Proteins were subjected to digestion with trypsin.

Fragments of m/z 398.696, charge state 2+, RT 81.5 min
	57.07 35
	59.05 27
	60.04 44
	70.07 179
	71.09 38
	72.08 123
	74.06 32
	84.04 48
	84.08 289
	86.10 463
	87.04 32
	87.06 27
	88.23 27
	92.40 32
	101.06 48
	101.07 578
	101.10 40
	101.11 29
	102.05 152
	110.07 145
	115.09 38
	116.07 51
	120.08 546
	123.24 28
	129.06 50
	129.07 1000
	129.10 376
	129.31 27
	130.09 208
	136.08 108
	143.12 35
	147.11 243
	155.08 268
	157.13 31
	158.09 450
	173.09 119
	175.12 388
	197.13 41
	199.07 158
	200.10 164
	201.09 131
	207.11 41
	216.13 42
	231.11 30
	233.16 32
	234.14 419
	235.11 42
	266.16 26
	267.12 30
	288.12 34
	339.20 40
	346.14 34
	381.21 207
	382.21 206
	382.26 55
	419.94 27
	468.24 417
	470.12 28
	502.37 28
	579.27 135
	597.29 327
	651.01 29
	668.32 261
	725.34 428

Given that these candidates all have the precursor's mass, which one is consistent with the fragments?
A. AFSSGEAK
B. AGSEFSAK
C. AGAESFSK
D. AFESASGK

C; AGAESFSK. Matching b and y ions: 2 for A, 4 for B, 9 for C and 2 for D.

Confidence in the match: 99%
Matched peaks: y(1) = 147.11, y(2) = 234.14, y(3) = 381.21, y(4) = 468.24, y(5) = 597.29, y(6) = 668.32, y(7) = 725.34, b(2) = 129.07, b(3) = 200.10, y(1)-H2O = 129.10, y(1)-NH3 = 130.09, y(2)-H2O = 216.13, y(5)-H2O = 579.27, a(2) = 101.07, internal-AE-CO = 173.09, internal-AE = 201.09, internal-SF-CO = 207.11, internal-SF = 235.11, internal-AES = 288.12, imm. S = 60.04, imm. E-H2O = 84.04, imm. K-NH3 = 84.08, imm. K = 101.11, imm. E = 102.05, imm. F = 120.08